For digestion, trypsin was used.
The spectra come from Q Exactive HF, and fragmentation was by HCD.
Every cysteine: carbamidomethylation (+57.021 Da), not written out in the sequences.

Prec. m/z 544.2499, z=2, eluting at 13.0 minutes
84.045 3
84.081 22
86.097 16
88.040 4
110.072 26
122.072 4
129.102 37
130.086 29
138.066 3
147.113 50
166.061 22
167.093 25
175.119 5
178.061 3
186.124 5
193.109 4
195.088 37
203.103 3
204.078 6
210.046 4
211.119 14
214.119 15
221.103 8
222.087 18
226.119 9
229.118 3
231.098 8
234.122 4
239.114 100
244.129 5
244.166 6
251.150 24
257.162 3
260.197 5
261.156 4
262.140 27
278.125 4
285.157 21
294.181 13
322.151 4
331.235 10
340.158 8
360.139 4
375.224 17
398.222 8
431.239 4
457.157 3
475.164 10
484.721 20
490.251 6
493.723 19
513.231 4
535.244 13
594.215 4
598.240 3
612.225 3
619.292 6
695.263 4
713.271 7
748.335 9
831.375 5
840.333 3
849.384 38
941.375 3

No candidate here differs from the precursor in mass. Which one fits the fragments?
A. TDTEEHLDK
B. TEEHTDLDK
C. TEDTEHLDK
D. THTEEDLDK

D (THTEEDLDK).

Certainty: 99%
Explained peaks: 147.113 y1 +K; 262.140 y2 +D; 375.224 y3 +L; 490.251 y4 +D; 619.292 y5 +E; 748.335 y6 +E; 849.384 y7 +T; 493.723 y8++ +H; 239.114 b2 +TH; 340.158 b3 +T; 598.240 b5 +EE; 713.271 b6 +D; 941.375 b8 +LD; 129.102 y1-H2O; 130.086 y1-NH3; 244.129 y2-H2O; 831.375 y7-H2O; 484.721 y8-H2O++; 221.103 b2-H2O; 322.151 b3-H2O; 695.263 b6-H2O; 211.119 a2; 535.244 p-H2O++; 203.103 int TE-CO; 229.118 int DL; 231.098 int TE; 360.139 int TEE; 475.164 int TEED; 84.045 imm(E-H2O); 84.081 imm(K-NH3); 86.097 imm(L/I); 88.040 imm(D); 110.072 imm(H)